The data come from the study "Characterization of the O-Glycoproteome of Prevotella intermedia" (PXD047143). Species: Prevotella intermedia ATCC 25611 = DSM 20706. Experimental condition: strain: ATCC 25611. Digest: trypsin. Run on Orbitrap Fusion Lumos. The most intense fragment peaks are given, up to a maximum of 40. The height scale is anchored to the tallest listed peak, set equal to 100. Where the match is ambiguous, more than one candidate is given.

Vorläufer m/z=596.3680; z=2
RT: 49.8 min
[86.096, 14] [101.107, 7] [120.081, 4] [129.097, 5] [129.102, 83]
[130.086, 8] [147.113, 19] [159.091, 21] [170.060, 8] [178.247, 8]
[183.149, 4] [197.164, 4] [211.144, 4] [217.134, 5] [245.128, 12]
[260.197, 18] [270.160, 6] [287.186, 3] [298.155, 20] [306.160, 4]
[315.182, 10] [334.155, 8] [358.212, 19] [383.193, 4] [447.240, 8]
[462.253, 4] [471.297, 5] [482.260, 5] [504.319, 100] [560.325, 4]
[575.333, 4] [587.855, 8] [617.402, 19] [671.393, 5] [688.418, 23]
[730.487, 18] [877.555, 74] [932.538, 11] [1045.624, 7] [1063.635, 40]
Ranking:
  KWFLLPFLK (confidence 99%)
Modified residues: none; Elemental formula: C64H94N12O10; Monoisotopic mass: 1190.7216 Da; Precursor error: -0.1 ppm; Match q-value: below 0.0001; Observed mass: 1190.721 Da; Stretches of unproven order: P6-F7
Labelled peaks: Imm-L/I (86.096); a1 (101.107); Imm-F (120.081); y1-H2O (129.102); y1-NH3 (130.086); y1 (147.113); Imm-W (159.091); LP-CO internal (183.149); LP internal (211.144); PF-CO internal (217.134); PF internal (245.128); y2 (260.197); a2 (287.186); b2-NH3 (298.155); WF-CO internal (306.160); b2 (315.182); WF internal (334.155); LPF internal (358.212); WFL internal (447.240); b3 (462.253); FLLP internal (471.297); y4 (504.319); WFLL internal (560.325); b4 (575.333); prec-NH3++ (587.855); y5 (617.402); b5-NH3 (671.393); b5 (688.418); y6 (730.487); y7 (877.555); b7 (932.538); b8 (1045.624); y8 (1063.635)